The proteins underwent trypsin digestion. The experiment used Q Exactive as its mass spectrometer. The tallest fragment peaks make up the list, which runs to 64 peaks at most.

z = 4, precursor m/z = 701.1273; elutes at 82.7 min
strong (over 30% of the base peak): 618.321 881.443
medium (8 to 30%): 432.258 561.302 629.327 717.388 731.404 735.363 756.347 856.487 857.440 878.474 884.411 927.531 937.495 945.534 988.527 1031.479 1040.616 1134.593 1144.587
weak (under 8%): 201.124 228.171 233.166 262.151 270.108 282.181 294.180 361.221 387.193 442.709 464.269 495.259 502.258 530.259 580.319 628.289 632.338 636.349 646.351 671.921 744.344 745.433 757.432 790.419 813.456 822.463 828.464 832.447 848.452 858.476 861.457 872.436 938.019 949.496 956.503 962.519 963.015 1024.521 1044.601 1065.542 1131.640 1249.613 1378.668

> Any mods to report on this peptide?
No, none to report.

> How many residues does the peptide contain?
Its length is 27 residues.

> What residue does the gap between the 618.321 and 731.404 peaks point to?
They sit 113.083 apart, and that matches leucine or isoleucine (L/I) (residue mass 113.084).

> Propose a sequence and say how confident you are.
VKPGDLFVAIPGTKEDGAQFIGEAVSR (99%)

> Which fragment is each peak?
228.171 = b2 | 262.151 = y2 | 270.108 = internal-PGD | 282.181 = internal-AIP | 361.221 = y3 | 432.258 = y4 | 464.269 = b9++ | 495.259 = y9-NH3++ | 530.259 = internal-PGDLF | 561.302 = y5 | 618.321 = y6 | 629.327 = internal-PGDLFV | 731.404 = y7 | 757.432 = b7 | 856.487 = b8 | 861.457 = y8-NH3 | 872.436 = y17-H2O++ | 878.474 = y8 | 881.443 = y17++ | 927.531 = b9 | 962.519 = b19++ | 963.015 = b19++ 13C | 988.527 = y9-H2O | 1040.616 = b10 | 1134.593 = y11 | 1144.587 = y22-NH3++ | 1249.613 = y12 | 1378.668 = y13

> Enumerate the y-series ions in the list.
y2, y3, y4, y5, y6, y7, y8, y11, y12, y13 and y17.

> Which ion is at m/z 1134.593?
Assignment for m/z 1134.593: y11, i.e. the last 11 residues (GAQFIGEAVSR), charge 1+.